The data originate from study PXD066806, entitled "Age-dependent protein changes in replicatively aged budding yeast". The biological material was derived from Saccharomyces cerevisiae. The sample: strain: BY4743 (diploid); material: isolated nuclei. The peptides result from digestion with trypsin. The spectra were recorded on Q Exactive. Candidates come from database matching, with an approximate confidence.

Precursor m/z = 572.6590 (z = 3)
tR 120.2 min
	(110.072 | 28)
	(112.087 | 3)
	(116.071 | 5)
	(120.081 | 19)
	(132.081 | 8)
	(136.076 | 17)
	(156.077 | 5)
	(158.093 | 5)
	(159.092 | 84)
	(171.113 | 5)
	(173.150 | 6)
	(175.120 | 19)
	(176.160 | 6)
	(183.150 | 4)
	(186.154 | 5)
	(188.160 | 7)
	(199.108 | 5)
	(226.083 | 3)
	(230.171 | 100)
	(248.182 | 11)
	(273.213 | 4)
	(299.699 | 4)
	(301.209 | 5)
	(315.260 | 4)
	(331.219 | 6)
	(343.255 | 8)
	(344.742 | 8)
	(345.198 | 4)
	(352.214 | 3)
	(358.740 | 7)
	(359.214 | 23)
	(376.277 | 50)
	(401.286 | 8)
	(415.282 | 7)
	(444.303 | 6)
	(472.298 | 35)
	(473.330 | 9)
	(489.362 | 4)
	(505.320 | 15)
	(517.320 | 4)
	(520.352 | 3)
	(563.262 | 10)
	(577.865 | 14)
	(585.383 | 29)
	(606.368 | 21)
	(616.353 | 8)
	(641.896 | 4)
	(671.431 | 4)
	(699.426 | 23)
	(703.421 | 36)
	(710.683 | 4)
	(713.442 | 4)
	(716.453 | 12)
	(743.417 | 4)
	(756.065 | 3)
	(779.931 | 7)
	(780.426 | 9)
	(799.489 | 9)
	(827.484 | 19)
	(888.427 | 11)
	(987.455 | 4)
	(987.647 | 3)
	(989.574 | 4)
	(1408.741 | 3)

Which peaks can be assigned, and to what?
whole tag = 230.171, imm W = 159.092, y1 = 376.277, y4 = 703.421, b2 = 472.298, b3 = 585.383, b1 = 359.214, b4 = 699.426, y3 = 606.368, b5 = 827.484, y2 = 505.320, a5 = 799.489, a1 = 331.219, a2 = 444.303, int. PT-CO = 171.113, int. PT = 199.108, a4 = 671.431, y4(2+) = 352.214

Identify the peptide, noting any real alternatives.
1. (tmt)-ELLNQWPTEK(tmt) (confidence 0.99)

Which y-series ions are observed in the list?
y1, y2, y3 and y4.

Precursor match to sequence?
The expected m/z is 572.6626, making the error -6.3 ppm.

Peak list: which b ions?
b1, b2, b3, b4 and b5.

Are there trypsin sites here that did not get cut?
Missed sites: 0.